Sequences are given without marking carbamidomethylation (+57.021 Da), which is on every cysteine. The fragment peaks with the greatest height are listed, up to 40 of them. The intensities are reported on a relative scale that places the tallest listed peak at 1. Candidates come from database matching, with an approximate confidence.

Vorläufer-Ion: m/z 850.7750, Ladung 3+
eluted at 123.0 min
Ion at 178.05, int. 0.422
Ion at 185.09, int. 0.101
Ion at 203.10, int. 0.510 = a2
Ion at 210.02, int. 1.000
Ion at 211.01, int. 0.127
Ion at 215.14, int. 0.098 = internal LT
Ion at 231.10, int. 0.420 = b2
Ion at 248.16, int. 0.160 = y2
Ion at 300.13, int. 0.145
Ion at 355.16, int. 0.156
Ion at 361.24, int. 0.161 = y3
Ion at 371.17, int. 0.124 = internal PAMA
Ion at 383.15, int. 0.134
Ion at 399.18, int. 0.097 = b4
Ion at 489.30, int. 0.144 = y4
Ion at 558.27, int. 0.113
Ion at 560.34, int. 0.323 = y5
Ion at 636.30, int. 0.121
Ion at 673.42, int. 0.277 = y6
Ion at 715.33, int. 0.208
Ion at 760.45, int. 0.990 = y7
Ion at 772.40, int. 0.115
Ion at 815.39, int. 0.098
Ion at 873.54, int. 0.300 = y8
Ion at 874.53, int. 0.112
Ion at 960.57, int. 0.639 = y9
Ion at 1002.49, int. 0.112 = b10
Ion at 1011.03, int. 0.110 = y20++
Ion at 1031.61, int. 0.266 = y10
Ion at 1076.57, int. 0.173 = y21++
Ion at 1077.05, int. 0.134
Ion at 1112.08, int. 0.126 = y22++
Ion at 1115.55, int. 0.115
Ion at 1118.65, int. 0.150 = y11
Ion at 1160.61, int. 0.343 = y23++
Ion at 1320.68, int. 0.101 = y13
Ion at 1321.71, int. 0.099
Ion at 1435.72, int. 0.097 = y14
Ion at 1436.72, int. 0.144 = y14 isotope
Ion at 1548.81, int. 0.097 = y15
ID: TEPAMATTKAIDDSSASISLAQLTK
Probability correct: 0.99
Elemental formula: C107H184N28O41S | Calculated mass: 2549.2894 Da | Error: +5.4 ppm | Matched intensity: 65% | Bonds covered: 17 of 24 | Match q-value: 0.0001 | Source protein: E3 ubiquitin-protein ligase RBBP6 (RBBP6, Q7Z6E9) | Residues: 92-116 | Protein's organism: Homo sapiens | Precursor neutral mass: 2549.303 Da | Residues the ladder does not order: T1-E2, A6-A10, D13-S14, T24-K25

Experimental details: Organisms in this study: Homo sapiens and Mus musculus. Digestion of the proteins employed trypsin. Spectra from Q Exactive.